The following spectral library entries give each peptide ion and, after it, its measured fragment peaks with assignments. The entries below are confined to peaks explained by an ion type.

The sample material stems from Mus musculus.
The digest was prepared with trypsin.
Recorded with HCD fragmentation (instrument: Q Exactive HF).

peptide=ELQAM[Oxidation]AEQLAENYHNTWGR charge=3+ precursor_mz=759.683
```text
175.119: 59 (y1)
215.139: 57 (a2)
225.124: 29 (b2-H2O)
232.141: 17 (y2)
353.182: 78 (b3-H2O)
424.220: 42 (b4-H2O)
519.269: 20 (y4)
624.280: 21 (y10^2)
633.310: 45 (y5)
680.828: 23 (y11^2)
736.343: 25 (y12-NH3^2)
770.368: 44 (y6)
809.377: 19 (y13^2)
844.893: 34 (y14^2)
918.405: 23 (y15^2)
933.430: 57 (y7)
953.945: 18 (y16^2)
1047.467: 100 (y8)
1176.530: 79 (y9)
1247.557: 63 (y10)
1360.649: 25 (y11)
```
Match confidence: 0.99

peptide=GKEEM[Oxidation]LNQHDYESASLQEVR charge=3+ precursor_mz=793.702
```text
169.097: 11 (b2-NH3)
175.119: 28 (y1)
186.123: 55 (b2)
253.091: 8 (int(HD))
257.157: 6 (y2-NH3)
274.187: 39 (y2)
297.155: 16 (b3-H2O)
315.166: 29 (b3)
403.229: 15 (y3)
444.208: 8 (b4)
495.191: 6 (int(NQHD))
531.287: 23 (y4)
542.252: 8 (b9^2)
591.248: 16 (b5)
599.762: 33 (b10^2)
644.368: 15 (y5)
717.338: 19 (y12^2)
731.404: 55 (y6)
745.810: 10 (b12^2)
772.361: 23 (y13-H2O^2)
788.027: 12 (prec-NH3^3)
802.447: 41 (y7)
838.380: 9 (y14^2)
838.885: 11 (y14^2 iso1)
859.857: 7 (b15-NH3^2)
889.472: 100 (y8)
946.421: 8 (b8)
1000.972: 8 (y17-CH4SO^2)
1001.479: 13 (y9-NH3)
1018.519: 57 (y9)
1024.471: 7 (y17-NH3^2)
1032.980: 10 (y17^2)
1065.478: 12 (b9-H2O)
1097.491: 19 (y18^2)
1181.578: 77 (y10)
1296.610: 59 (y11)
1433.651: 14 (y12)
```
Match confidence: 0.99

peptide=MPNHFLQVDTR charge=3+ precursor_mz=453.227
```text
101.071: 5 (imm(Q))
104.053: 48 (imm(M))
110.072: 20 (imm(H))
120.081: 26 (imm(F))
158.092: 4 (y1-NH3)
175.119: 15 (y1)
252.109: 6 (int(NH))
257.139: 3 (int(HF-CO))
259.139: 4 (y2-NH3)
276.166: 100 (y2)
285.134: 5 (int(HF))
349.160: 12 (int(PNH))
391.191: 12 (y3)
399.179: 3 (int(NHF))
480.203: 6 (b4)
490.260: 15 (y4)
496.232: 11 (int(PNHF))
508.267: 10 (y8^2)
565.292: 3 (y9^2)
600.304: 3 (y5-H2O)
601.292: 7 (y5-NH3)
605.303: 7 (y10-NH3^2)
609.313: 6 (int(PNHFL))
613.816: 8 (y10^2)
618.319: 20 (y5)
627.268: 4 (b5)
731.403: 20 (y6)
737.369: 5 (int(PNHFLQ))
740.360: 6 (b6)
878.472: 20 (y7)
1015.529: 6 (y8)
```
Match confidence: 0.99